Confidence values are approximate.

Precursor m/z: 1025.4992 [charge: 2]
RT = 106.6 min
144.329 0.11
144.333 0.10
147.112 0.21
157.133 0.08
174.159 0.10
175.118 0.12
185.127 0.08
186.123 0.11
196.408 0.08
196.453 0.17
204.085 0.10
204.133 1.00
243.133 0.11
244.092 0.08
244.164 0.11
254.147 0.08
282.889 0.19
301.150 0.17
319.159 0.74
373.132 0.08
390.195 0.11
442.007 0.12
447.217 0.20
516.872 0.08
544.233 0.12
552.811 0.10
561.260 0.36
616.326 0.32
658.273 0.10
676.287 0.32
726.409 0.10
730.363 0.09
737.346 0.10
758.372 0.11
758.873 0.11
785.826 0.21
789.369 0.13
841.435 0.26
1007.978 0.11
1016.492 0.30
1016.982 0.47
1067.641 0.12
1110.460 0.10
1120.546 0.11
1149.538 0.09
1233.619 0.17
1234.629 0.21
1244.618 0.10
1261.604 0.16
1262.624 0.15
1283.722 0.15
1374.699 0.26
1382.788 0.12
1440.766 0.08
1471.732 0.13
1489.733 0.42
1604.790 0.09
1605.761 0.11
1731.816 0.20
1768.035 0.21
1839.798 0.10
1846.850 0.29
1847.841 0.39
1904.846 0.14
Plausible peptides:
1. ELLVRDDC(cam)FILDNGAN(deam)GK: very high
Modified residues: carbamidomethylation on C8 and deamidation on N16; Chemical formula: C87H140N24O31S; Calculated monoisotopic mass: 2048.9837 Da; Matched intensity: 56%; Backbone bonds with an ion: 11 of 17; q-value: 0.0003; Protein: Macrophage-capping protein (CAPG, A0A671VU84); Protein positions: 287-304; Organism: Sparus aurata; Order taken from the database: E1-L2, L3-D6, C8-I10
Peak identities: y1 = 147.112, y2 = 204.133, y3 = 319.159, y4 = 390.195, y5 = 447.217, y6 = 561.260, y7 = 676.287, y8 = 789.369, b2 = 243.133, b6 = 726.409, b7 = 841.435, b11 = 1374.699, b12 = 1489.733, b15 = 1731.816, b16 = 1846.850, y2-H2O = 186.123, y3-H2O = 301.150, y6-NH3 = 544.233, y7-H2O = 658.273, prec-H2O++ = 1016.492, prec-NH3++ = 1016.982, int. GAN(deam) = 244.092, b16 isotope = 1847.841

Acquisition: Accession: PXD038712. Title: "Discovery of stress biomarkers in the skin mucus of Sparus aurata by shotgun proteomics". organism=Sparus aurata. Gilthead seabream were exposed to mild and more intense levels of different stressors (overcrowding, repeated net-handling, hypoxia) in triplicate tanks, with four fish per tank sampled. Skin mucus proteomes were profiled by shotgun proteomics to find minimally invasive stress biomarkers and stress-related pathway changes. Conditions of this sample: material: skin mucus; treatment: hypoxia. Digest: trypsin. Instrument used: Q Exactive.